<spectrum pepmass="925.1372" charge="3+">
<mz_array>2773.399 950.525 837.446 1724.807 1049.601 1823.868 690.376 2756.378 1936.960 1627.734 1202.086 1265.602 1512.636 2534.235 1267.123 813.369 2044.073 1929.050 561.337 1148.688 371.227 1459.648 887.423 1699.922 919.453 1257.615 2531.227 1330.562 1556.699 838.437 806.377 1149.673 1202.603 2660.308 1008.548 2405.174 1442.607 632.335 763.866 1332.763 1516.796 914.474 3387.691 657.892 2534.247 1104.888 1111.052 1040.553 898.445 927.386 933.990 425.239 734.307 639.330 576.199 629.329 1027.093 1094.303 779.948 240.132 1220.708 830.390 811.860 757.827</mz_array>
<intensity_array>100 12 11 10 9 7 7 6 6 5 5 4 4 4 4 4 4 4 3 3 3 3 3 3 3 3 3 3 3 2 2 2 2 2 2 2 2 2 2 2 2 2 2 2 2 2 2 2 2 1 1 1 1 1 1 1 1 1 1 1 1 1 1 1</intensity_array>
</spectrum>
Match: IKEDEDDKTVMDLAVVLFETATLR plus a sodium ion in place of a proton (+21.982 Da), site not determined (confidence 90%)
Protein match: Endoplasmin (Hsp90b1, P08113)
Position in protein: 701-724
Fragment matches:
371.227 b3
561.337 y5
657.892 y12-H2O^2
690.376 y6
813.369 b14^2
837.446 y7
919.453 p-NH3^3
950.525 y8
1049.601 y9
1148.688 y10
1202.086 y21^2
1257.615 y22-H2O^2
1332.763 y12
1699.922 y15
1724.807 b15
1823.868 b16
1929.050 y17
1936.960 b17
2044.073 y18
2660.308 y23
2773.399 p

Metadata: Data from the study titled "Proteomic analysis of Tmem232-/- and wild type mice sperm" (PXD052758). The biological source of the sample is Mus musculus. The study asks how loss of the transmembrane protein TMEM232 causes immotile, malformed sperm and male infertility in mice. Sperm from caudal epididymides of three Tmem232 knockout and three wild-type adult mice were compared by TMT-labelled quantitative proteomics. Experimental condition: material: sperm from caudal epididymis; time: 8 weeks old; multiplexed genotypes: Tmem232 knockout and wild type. Proteolytic enzyme: trypsin. Acquisition was done on timsTOF Pro. The software merged each recognised isotope cluster into one peak at charge 1.